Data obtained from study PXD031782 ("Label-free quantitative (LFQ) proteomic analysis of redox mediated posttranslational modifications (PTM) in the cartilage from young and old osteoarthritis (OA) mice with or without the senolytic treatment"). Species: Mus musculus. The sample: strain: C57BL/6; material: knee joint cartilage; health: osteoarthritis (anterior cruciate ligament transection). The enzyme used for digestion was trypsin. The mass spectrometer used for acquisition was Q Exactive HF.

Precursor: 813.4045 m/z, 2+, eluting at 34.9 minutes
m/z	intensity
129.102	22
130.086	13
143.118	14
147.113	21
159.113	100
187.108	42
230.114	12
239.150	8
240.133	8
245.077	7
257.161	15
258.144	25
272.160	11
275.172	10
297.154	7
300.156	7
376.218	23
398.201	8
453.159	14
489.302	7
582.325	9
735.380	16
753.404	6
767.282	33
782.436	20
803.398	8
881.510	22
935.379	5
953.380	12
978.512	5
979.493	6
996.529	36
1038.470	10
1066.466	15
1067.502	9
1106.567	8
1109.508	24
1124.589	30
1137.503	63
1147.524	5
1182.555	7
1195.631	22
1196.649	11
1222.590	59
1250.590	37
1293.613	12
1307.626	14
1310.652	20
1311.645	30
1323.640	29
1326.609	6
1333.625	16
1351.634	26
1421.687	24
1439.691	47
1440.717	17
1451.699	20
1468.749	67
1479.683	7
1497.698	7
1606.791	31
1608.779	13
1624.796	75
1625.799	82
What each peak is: 159.113 a2, 1625.799 p, 1137.503 b11, 1222.590 a12, 1439.691 y13, 187.108 b2, 1250.590 b12, 996.529 y9, 767.282 b7, 1124.589 y10, 1311.645 y12 13C, 1323.640 a13, 1351.634 b13, 258.144 y2-NH3, 1421.687 y13-H2O, 1109.508 a11, 376.218 y3, 129.102 y1-H2O, 1195.631 y11, 147.113 y1, 1310.652 y12, 1451.699 a14, 1333.625 b13-H2O, 1066.466 b10, 257.161 y2-H2O, 130.086 y1-NH3, 230.114 TQ internal, 953.380 b9, 272.160 SLA internal, 275.172 y2, 1038.470 a10, 245.077 ED internal, 1479.683 b14, 489.302 y4, 935.379 b9-H2O, 978.512 y9-H2O
Leading candidate: SVEDAQDVSLALTQK, carrying a sodium ion in place of a proton (+21.982 Da) at an undetermined site (90%)
Species: Mus musculus; Neutral mass: 1624.794 Da